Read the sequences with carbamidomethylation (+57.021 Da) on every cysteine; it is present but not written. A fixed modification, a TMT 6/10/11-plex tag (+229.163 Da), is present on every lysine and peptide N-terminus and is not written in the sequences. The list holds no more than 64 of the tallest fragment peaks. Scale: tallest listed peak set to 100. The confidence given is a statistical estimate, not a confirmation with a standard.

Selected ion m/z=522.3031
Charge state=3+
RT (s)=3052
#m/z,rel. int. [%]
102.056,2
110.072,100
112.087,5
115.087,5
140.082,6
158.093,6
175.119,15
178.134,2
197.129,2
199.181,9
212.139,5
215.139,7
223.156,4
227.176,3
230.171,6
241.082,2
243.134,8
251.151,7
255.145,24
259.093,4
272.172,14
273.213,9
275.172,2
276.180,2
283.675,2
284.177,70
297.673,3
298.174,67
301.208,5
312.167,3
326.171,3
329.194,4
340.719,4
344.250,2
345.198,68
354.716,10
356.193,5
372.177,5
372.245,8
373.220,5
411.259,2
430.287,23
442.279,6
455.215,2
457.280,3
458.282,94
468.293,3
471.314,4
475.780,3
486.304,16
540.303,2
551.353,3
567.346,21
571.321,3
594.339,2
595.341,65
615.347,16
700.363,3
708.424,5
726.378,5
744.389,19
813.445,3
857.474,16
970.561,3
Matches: {"DLHLLEEITPR": "99%"}
Elemental formula: C67[13C]4H118N17[15N]O21
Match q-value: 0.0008
Organism: Mus musculus
Measured neutral mass: 1563.887 Da
Order taken from the database: none
Annotation:
m/z 102.056: E immonium
m/z 110.072: H immonium
m/z 112.087: R-NH3 immonium
m/z 158.093: y1-NH3
m/z 175.119: y1
m/z 197.129: internal-IT-H2O
m/z 199.181: internal-LL-CO
m/z 215.139: internal-IT
m/z 223.156: internal-LH-CO
m/z 227.176: internal-LL
m/z 230.171: cleaved tag
m/z 241.082: internal-EE-H2O
m/z 243.134: internal-LE
m/z 251.151: internal-LH
m/z 255.145: y2-NH3
m/z 259.093: internal-EE
m/z 272.172: y2
m/z 298.174: b3 2+
m/z 345.198: b1
m/z 354.716: b4 2+
m/z 356.193: y3-NH3
m/z 372.177: internal-LEE
m/z 373.220: y3
m/z 411.259: b5 2+
m/z 430.287: a2
m/z 458.282: b2
m/z 468.293: y4-H2O
m/z 475.780: b6 2+
m/z 486.304: y4
m/z 540.303: b7 2+
m/z 567.346: a3
m/z 595.341: b3
m/z 615.347: y5
m/z 708.424: b4
m/z 726.378: y6-H2O
m/z 744.389: y6
m/z 857.474: y7
m/z 970.561: y8

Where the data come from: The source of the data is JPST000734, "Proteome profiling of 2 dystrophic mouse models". Source organism: Mus musculus. Recorded for this sample: strain: C57BL/6 background; material: tibialis anterior muscle; health: mixed: healthy and Duchenne muscular dystrophy models; time: 80 weeks of age; multiplexed genotypes: wild type, mdx, mdx52 (3 mice each); fraction: IEF fraction 54. The peptides result from digestion with trypsin. Data were collected with HCD fragmentation on Q Exactive.